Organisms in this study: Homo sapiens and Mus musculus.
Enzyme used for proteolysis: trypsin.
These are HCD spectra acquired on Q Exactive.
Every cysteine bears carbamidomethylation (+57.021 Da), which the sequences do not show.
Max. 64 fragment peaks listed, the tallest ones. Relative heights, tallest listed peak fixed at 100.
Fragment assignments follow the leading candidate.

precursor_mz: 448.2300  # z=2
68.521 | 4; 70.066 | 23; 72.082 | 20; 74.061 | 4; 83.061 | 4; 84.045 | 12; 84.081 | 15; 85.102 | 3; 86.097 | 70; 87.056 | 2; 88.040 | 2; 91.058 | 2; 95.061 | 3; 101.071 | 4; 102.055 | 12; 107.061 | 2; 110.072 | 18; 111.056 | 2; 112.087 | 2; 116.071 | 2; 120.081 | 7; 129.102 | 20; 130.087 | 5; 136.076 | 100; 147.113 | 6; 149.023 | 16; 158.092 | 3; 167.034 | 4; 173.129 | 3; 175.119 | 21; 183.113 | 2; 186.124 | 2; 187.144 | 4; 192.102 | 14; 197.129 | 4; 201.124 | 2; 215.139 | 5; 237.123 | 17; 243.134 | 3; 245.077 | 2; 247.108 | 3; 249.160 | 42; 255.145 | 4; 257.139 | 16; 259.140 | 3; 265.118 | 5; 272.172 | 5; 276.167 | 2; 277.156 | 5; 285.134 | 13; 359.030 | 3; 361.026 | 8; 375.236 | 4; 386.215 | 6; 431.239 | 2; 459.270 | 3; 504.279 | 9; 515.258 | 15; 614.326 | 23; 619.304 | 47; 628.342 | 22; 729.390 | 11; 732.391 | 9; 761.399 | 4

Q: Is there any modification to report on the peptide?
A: No, nothing to report.

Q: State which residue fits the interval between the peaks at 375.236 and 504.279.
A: The gap amounts to 129.043; the matching residue is glutamate (E) at residue mass 129.043.

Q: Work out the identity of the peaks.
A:
* 72.082 = imm(V)
* 74.061 = imm(T)
* 84.045 = imm(E-18)
* 86.097 = imm(L/I)
* 88.040 = imm(D)
* 102.055 = imm(E)
* 112.087 = imm(R-17)
* 136.076 = imm(Y)
* 158.092 = y1-17
* 173.129 = internal VT-28
* 175.119 = y1
* 183.113 = internal VT-18
* 201.124 = internal VT
* 245.077 = internal DE
* 249.160 = a2
* 276.167 = y2
* 277.156 = b2
* 375.236 = y3
* 504.279 = y4
* 619.304 = y5
* 732.391 = y6

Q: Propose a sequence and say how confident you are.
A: YIDEVTR (confidence 0.99)
Apparently also in the isolation window: YTIENPR/2 at m/z 446.73, with b2 265.118, y2 272.172, y3 386.215, y4 515.258, y5 628.342, y6 729.390